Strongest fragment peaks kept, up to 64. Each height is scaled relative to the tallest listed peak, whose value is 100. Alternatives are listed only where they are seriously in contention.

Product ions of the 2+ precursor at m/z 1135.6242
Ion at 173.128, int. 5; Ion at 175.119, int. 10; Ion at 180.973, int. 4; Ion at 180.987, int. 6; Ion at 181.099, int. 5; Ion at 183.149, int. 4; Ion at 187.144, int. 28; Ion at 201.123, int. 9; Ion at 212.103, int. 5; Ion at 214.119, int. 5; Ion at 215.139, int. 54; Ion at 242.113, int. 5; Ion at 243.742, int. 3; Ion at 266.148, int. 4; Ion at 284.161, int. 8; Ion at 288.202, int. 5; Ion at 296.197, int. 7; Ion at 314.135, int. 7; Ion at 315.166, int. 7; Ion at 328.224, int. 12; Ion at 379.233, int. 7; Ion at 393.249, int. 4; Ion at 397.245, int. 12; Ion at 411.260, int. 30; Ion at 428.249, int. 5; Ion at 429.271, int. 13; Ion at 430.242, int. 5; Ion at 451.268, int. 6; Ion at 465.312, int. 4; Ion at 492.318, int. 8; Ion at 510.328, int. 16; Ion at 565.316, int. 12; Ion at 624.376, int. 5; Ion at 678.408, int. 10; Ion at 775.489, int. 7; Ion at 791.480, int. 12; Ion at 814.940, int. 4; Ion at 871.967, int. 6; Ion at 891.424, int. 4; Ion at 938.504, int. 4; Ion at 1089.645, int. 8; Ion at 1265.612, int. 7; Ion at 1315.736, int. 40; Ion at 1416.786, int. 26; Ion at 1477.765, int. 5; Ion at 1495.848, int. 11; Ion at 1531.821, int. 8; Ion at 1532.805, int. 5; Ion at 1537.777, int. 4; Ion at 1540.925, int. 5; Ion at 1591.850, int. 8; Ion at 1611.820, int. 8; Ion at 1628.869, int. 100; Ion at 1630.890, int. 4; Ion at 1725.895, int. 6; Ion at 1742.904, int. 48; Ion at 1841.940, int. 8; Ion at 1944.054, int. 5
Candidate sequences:
* TIITVNPDTPEANILLNYIR | 99%
Mods: none; Formula: C102H168N26O32; Calculated monoisotopic mass: 2269.2318 Da; Precursor error: +0.9 ppm; Cleavages seen: 14 of 19; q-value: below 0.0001; Taxon: Mus musculus
Marked peaks:
173.13 → internal-TV-CO
175.12 → y1
187.14 → a2
201.12 → internal-TV
212.10 → internal-NP
214.12 → internal-VN
215.14 → b2
288.20 → y2
314.14 → internal-PDT
315.17 → internal-TVN
328.22 → b3
411.26 → b4-H2O
428.25 → internal-ITVN
429.27 → b4
451.27 → y3
510.33 → b5-H2O
565.32 → y4
624.38 → b6-H2O
791.48 → y6
814.94 → y14++
871.97 → y15++
1089.65 → y9
1315.74 → y11
1416.79 → y12
1531.82 → y13
1611.82 → y14-NH3
1628.87 → y14
1725.90 → y15-NH3
1742.90 → y15

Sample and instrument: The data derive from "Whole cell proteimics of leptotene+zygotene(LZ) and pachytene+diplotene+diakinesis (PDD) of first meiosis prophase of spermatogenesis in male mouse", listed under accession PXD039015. Sample origin: Mus musculus. Digested with trypsin. Spectra from Q Exactive Plus, fragmentation method HCD.